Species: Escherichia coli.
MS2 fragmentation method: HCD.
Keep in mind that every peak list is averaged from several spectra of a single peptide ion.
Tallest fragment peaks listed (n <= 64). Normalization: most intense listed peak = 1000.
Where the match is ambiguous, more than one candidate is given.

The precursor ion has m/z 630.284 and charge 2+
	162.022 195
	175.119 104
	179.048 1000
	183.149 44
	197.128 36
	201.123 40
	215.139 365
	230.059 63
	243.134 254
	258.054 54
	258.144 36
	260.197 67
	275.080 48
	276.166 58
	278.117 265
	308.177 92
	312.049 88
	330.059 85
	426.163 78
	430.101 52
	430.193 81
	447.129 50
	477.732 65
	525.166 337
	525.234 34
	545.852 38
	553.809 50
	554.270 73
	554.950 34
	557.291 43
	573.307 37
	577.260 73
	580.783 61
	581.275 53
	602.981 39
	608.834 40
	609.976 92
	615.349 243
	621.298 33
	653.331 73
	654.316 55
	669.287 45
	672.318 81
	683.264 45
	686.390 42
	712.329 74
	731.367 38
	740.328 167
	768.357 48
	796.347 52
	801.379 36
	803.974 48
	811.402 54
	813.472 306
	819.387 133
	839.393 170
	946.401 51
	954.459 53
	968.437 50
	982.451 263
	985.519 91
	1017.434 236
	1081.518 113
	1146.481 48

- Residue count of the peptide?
  The peptide has 10 residues.

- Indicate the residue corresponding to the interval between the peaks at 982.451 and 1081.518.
  The interval measures 99.067 and matches valine (V), residue mass 99.068.

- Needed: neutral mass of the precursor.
  With 1.00728 as the proton mass, (m/z − 1.00728) × 2 = 1258.553 Da.

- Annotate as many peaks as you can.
  179.048  y1
215.139  a2
278.117  y2
982.451  b8
243.134  b2
1017.434  y8
819.387  b7
1081.518  b9
430.193  int(ADKD)
672.318  b6
426.163  int(DFY)
654.316  b6-H2O
954.459  a8
946.401  y7
1146.481  y9
557.291  b5
801.379  b7-H2O
525.234  int(DFYV)

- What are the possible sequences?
  LEADKDFYVC[Carbamidomethyl] [0.99]

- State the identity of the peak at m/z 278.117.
  m/z 278.117 is identified as y2, representing the last 2 residues (VC), charge 1+.

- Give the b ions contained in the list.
  b2, b5, b6, b7, b8 and b9.